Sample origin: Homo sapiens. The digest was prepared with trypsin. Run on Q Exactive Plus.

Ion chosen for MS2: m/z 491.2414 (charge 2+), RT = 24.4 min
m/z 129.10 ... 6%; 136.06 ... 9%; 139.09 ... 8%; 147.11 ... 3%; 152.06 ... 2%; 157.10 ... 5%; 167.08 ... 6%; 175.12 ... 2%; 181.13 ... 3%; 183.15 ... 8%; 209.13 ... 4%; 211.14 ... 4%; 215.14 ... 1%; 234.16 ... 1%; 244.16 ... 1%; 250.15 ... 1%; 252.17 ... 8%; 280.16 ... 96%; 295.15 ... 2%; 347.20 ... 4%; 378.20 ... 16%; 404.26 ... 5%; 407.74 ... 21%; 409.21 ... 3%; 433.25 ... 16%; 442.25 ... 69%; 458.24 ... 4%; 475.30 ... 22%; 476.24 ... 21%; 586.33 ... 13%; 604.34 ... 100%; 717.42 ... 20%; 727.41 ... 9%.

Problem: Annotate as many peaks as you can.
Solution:
  147.11 y1
  404.26 y3
  475.30 y4
  604.34 y5
  717.42 y6
  407.74 y7++
  129.10 y1-H2O
  586.33 y5-H2O
  167.08 b2-H3PO4
  280.16 b3-H3PO4
  409.21 b4-H3PO4
  442.25 p-H3PO4++
  183.15 int. PL-CO
  211.14 int. PL
  458.24 int. EATR

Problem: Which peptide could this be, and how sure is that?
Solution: S[+79.9663]PLEATRK
ID confidence: 99%